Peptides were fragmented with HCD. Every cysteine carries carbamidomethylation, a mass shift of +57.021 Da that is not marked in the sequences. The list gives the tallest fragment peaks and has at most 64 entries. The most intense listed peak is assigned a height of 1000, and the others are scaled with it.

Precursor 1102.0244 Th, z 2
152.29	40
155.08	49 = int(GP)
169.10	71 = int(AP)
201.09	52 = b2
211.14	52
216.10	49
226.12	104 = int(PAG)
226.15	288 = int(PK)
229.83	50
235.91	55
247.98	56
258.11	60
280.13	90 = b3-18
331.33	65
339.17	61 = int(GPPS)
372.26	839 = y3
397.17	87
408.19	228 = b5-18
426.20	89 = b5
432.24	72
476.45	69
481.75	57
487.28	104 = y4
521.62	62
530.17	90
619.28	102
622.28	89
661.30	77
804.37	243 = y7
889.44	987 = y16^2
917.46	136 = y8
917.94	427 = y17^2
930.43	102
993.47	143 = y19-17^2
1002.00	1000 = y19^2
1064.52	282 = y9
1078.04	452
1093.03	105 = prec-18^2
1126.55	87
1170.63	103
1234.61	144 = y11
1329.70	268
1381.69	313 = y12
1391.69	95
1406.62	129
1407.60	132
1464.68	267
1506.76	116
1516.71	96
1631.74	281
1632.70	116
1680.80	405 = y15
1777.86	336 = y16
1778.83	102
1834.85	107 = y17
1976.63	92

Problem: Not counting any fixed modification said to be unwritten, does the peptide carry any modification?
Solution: No modifications to list.

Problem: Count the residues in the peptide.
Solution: A total of 21 residues.

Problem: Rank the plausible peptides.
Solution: EAPAGPPSDFGLFLSDDDPKK (confidence 90%)

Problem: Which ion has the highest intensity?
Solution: Peak at m/z 1002.00, assigned y19^2: the last 19 residues (PAGPPSDFGLFLSDDDPKK), charge 2+.